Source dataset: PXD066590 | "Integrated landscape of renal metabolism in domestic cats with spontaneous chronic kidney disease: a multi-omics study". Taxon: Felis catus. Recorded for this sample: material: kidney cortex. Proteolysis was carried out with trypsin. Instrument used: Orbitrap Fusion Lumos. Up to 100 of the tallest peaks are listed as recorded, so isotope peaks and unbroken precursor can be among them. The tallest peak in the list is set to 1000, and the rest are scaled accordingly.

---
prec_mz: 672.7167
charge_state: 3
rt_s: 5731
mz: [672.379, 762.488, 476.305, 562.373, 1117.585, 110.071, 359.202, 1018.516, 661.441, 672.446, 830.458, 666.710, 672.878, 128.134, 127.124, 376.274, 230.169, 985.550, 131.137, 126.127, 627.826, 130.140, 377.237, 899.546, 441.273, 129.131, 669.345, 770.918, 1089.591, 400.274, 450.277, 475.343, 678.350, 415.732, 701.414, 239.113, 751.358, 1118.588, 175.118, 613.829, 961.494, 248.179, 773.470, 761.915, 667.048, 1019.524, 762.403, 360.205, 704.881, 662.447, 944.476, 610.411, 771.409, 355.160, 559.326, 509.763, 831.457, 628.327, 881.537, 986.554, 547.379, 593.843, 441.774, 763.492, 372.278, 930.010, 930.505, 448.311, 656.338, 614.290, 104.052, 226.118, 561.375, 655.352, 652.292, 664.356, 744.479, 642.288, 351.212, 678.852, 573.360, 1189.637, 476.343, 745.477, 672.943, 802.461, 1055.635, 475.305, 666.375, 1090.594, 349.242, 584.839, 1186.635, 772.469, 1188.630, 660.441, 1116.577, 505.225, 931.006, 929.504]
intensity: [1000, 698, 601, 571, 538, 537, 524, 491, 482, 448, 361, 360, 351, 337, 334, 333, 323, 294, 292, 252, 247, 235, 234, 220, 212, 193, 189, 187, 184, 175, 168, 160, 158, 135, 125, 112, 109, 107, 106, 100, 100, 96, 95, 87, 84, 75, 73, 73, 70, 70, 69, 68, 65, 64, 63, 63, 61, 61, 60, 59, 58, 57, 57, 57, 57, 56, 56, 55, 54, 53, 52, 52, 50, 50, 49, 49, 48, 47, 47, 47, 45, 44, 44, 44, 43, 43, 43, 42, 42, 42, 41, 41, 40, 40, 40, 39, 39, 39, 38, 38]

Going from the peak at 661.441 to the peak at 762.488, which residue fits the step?
They sit 101.047 apart, and that matches threonine (T) (residue mass 101.048).

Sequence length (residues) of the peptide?
14 residues long.

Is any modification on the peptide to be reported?
Yes, this peptide carries a TMT 6/10/11-plex tag on the N-terminus and a TMT 6/10/11-plex tag on K14.

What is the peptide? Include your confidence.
{"[TMT6plex]-FVPQEMGVHTVSVK[TMT6plex]": "99%"}

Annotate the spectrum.
y1 = 376.274; y2 = 475.343; y3 = 562.373; y4 = 661.441; y5 = 762.488; y6 = 899.546; y6^2+ = 450.277; y8 = 1055.635; y9^2+ = 593.843; y12^2+ = 770.918; b1 = 377.237; b2 = 476.305; b3 = 573.360; b4 = 701.414; b5 = 830.458; b6 = 961.494; b7 = 1018.516; b8 = 1117.585; b9^2+ = 627.826; b10^2+ = 678.350; y5-18 = 744.479; y6-18 = 881.537; y6-18^2+ = 441.273; y9-18^2+ = 584.839; y12-18^2+ = 761.915; b6-17 = 944.476; b10-18^2+ = 669.345; a1 = 349.242; a2 = 448.311; a5 = 802.461; a8 = 1089.591; precursor-18^3+ = 666.710; int(PQ) = 226.118; int(HT) = 239.113; int(PQE) = 355.160; int(PQEMGV) = 642.288; Imm-M = 104.052; Imm-H = 110.071; tag ion = 230.169; tag reporter = 126.127; tag reporter = 127.124; tag reporter = 128.134; tag reporter = 129.131; tag reporter = 130.140; tag reporter = 131.137; y6-18^2+ isotope = 441.774; y2 isotope = 476.343; b9^2+ isotope = 628.327; y4 isotope = 662.447; precursor-18^3+ isotope = 667.048; b10^2+ isotope = 678.852; y5-18 isotope = 745.477; y5 isotope = 763.492; b5 isotope = 831.457; b7 isotope = 1019.524; a8 isotope = 1090.594; b8 isotope = 1118.588

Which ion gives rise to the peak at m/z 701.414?
You are looking at b4 at m/z 701.414, which corresponds to the first 4 residues (FVPQ), charge 1+.

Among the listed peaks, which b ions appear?
b1, b2, b3, b4, b5, b6, b7, b8, b9 and b10.

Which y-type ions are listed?
y1, y2, y3, y4, y5, y6, y8, y9 and y12.

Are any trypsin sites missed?
None present.